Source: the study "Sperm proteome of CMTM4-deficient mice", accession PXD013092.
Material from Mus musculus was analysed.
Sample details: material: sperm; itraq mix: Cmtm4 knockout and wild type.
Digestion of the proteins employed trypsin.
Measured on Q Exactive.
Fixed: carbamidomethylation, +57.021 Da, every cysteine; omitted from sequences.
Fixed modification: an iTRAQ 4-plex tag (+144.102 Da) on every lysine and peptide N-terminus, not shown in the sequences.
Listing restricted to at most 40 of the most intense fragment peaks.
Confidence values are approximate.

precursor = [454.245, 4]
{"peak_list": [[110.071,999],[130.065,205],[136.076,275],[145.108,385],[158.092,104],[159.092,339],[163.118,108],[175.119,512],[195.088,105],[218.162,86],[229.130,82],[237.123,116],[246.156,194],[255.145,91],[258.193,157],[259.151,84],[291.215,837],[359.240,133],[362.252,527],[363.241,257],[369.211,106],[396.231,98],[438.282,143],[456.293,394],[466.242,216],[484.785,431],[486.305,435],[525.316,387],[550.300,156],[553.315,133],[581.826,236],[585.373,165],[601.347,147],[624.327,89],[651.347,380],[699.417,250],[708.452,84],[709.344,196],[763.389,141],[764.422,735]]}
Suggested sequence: TYGWGHNELRPIAR (confident, 99%)
Elemental formula: C79[13C]3H124N25[15N]O21 | Share of listed intensity explained: 51% | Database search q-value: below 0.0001 | Source protein: Mannosyl-oligosaccharide 1,2-alpha-mannosidase IB (Man1a2, P39098) | Measured neutral mass: 1812.951 Da | Stretches of unproven order: Y2-G3, N7-E8, L9-R10, I12-A13
Peaks accounted for: Imm-H 110.071 | y1+ 175.119 | y8++ 484.785 | y4+ 456.293 | intact tag 145.108 | Imm-W 159.092 | Imm-Y 136.076 | y6++ 363.241 | y10++ 581.826 | b3+ 466.242 | b5+ 709.344 | b1+ 246.156 | y4-H2O+ 438.282 | y3+ 359.240 | y9++ 553.315 | y9+++ 369.211 | internal-GH 195.088 | y1-NH3+ 158.092 | a1+ 218.162 | y6-NH3+ 708.452 | y2-NH3+ 229.130